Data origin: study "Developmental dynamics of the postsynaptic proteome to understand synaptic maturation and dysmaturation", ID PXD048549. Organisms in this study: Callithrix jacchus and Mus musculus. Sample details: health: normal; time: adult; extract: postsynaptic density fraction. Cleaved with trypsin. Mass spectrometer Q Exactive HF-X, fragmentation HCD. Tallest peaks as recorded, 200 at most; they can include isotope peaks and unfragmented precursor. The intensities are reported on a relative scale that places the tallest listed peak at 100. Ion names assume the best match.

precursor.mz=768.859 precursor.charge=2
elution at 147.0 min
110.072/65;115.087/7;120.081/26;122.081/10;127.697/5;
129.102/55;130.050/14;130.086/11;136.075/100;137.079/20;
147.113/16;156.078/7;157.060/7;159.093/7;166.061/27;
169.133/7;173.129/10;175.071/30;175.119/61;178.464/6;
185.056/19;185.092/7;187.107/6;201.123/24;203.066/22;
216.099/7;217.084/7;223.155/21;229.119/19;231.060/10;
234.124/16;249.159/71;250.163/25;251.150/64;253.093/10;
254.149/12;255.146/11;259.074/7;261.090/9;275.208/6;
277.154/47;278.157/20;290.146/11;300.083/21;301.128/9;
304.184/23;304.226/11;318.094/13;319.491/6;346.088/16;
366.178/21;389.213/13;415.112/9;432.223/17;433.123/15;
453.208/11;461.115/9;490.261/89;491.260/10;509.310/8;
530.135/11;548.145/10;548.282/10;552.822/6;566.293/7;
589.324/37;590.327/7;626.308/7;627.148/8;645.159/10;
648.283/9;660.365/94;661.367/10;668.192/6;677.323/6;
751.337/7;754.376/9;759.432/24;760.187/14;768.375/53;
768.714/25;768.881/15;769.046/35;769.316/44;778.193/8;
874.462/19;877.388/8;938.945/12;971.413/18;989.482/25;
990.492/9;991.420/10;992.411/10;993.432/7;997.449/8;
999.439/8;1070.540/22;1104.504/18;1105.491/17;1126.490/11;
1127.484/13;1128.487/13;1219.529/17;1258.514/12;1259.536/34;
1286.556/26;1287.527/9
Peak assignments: 432.22 y3+, 626.31 y5+, 971.41 y8+, 1286.56 y11+, 251.15 b2+, 366.18 b3+, 453.21 b4+, 566.29 b5+, 1105.49 b10+, 277.15 y2-H2O+, 548.28 b5-H2O+, 223.16 a2+, 110.07 imm. H, 136.08 imm. Y, 137.08 imm. Y 13C, 278.16 y2-H2O+ 13C
Leading candidate: LHDSISEEGHHYL
Assignment confidence: 0.65
Also possible: something else (0.35)